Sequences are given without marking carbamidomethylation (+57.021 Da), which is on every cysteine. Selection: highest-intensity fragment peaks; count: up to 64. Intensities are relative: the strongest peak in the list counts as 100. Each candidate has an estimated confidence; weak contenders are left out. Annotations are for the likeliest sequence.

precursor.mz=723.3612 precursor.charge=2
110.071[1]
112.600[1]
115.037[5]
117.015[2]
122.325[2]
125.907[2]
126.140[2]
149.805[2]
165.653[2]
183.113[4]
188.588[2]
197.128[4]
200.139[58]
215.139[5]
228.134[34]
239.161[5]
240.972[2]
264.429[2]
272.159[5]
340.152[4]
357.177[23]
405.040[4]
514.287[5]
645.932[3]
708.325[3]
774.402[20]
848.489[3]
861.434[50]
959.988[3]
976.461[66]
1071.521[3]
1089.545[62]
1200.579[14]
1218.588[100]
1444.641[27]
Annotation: a2 200.139, b2 228.134, y2 272.159, b3-NH3 340.152, b3 357.177, y4 514.287, y6 774.402, y7 861.434, y8 976.461, y9 1089.545, y10-H2O 1200.579, y10 1218.588
Candidates:
1) NIEIDSPYEISR[Label:13C(6)15N(4)] [near certain, 99%]
Modifications: a heavy SILAC label on R12
Elemental formula: C56[13C]6H98N12[15N]4O23
Theoretical neutral mass: 1444.7073 Da
Cleavages seen: 7 of 11
From protein: Dolichyl-diphosphooligosaccharide--protein glycosyltransferase subunit 1 (RPN1, P04843)
Organism: Homo sapiens

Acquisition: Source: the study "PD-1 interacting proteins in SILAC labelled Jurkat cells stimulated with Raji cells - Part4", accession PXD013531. Species sampled: Homo sapiens. Conditions of this sample: strain: Jurkat T cells with heavy-labelled Raji B cells; material: PD-1-OST affinity-purified complexes from cell lysate; extract: Strep-Tactin affinity purification. Cleaved with trypsin. The mass spectrometer used for acquisition was Orbitrap Fusion Lumos. These are deconvoluted peaks, so an ion of higher charge, the precursor included, can appear at its 1+ m/z.